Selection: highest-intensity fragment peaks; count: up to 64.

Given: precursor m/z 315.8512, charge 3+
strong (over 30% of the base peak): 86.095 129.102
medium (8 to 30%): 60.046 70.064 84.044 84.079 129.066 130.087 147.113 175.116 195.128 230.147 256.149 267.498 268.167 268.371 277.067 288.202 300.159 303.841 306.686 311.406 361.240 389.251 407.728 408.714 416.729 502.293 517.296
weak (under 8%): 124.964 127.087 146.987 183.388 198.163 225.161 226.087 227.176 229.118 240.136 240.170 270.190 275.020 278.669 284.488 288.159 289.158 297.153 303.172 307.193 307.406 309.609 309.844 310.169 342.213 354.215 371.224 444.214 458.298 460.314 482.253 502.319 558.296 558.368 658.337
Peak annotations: 175.116 (y1 +R), 288.202 (y2 +I), 389.251 (y3 +T), 195.128 (y3++), 288.159 (y5++ +GE), 416.729 (y7++ +KE), 371.224 (b3 +LKE), 658.337 (b6 +GET), 270.190 (y2-H2O), 407.728 (y7-H2O++), 225.161 (b2-NH3), 309.844 (precursor-H2O+++), 310.169 (precursor-NH3+++), 84.044 (Imm-E-H2O), 84.079 (Imm-K-NH3), 86.095 (Imm-L/I)
Best candidate: LKEGETIR, 60%; KALDETLR, 30%
Measured neutral mass: 944.532 Da

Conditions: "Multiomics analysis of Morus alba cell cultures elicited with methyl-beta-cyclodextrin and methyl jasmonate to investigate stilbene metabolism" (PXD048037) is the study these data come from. Material from Morus alba was analysed. Experimental condition: material: suspension culture cells; extract: total protein, phenol extraction, tryptic digest. Proteins were subjected to digestion with trypsin. Instrument and fragmentation method: 6550 iFunnel Q-TOF LC/MS, CID.